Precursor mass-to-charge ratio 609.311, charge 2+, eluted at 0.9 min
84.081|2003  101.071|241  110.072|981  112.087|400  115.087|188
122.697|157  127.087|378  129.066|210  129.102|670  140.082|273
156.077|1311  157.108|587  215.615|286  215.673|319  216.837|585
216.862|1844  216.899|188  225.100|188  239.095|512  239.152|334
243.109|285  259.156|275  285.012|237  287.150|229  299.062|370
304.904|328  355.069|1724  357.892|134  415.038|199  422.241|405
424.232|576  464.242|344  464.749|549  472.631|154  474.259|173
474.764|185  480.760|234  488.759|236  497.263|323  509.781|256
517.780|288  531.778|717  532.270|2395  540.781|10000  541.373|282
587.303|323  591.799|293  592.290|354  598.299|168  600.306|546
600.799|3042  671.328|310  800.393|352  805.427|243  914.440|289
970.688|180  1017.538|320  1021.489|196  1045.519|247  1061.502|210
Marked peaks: 101.071 [imm Q]; 110.072 [imm H]; 112.087 [imm R-NH3]; 156.077 [y1]; 225.100 [y2-H2O]; 243.109 [y2]; 287.150 [b2-NH3]; 424.232 [b7 2+]; 531.778 [b9 2+]; 598.299 [y5]; 600.306 [precursor-H2O 2+]; 600.799 [precursor-NH3 2+]; 914.440 [y8]; 1045.519 [b9-NH3]; 1061.502 [y9]
Match: RFSQTARQSH
Estimated probability: 0.99
PTMs: none; Formula: C50H80N20O16; Calculated mass: 1216.6061 Da; Backbone bonds with an ion: 6 of 9; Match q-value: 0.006; From protein: Pyruvate kinase (HERILL_LOCUS7811, A0A7R8UQ63); Residues: 492-501; Protein's organism: Hermetia illucens; Observed mass: 1216.607 Da; Residues whose order the peaks leave open: S3-T5, A6-R7

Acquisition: organism=Hermetia illucens. Sample conditions: material: whole larvae; time: fifth-instar larvae, 24 h after challenge; treatment: untreated control; extract: 8 M urea lysate, ultrafiltration filtrate (peptides). Protease digestion: not performed. The mass spectrometer used was Q Exactive HF-X, with HCD as the fragmentation method.